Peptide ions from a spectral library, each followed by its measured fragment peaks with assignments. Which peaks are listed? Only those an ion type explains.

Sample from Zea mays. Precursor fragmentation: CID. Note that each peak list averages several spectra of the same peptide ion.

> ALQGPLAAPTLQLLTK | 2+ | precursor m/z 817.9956
248.156	4	y2
282.175	5	internal PLA
313.186	11	b3
352.194	4	b4-H2O
361.237	4	y3
370.201	20	b4
371.198	7	b4 isotope
450.228	21	b5-NH3
467.255	14	b5
474.320	11	y4
563.307	4	b6-NH3
580.336	20	b6
602.373	13	y5
623.383	4	a7
624.388	7	y12-H2O 2+
633.386	28	y12 2+
634.343	12	b7-NH3
651.374	45	b7
661.901	18	y13 2+
694.408	4	a8
704.397	4	b8-H2O
715.458	10	y6
716.920	23	y14-H2O 2+
722.409	35	b8
725.924	46	y14 2+
782.471	4	y15 2+
808.980	8	parent-H2O 2+
809.476	11	parent-NH3 2+
913.561	100	y8
984.593	60	y9
1055.629	34	y10
1168.714	8	y11
1265.765	12	y12
1266.770	18	y12 isotope
1322.791	18	y13
Probability: 0.99

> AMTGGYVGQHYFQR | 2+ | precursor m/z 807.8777
379.155	11	internal TGGY
450.239	26	y3
517.755	12	y8 2+
553.235	22	a6
563.220	11	b6-H2O
581.231	24	b6
599.285	17	y9 2+
613.300	39	y4
627.794	17	y10 2+
652.299	16	a7
656.304	22	y11 2+
656.806	26	y11 2+ isotope
680.298	14	b7
706.827	78	y12 2+
750.356	50	y5
772.350	18	y13 2+
798.862	23	parent-H2O 2+
799.360	35	parent-NH3 2+
865.376	9	b9
878.417	20	y6
935.435	100	y7
1002.433	16	b10
1034.505	48	y8
1254.581	12	y10
1311.605	17	y11
1412.655	11	y12
Probability: 0.99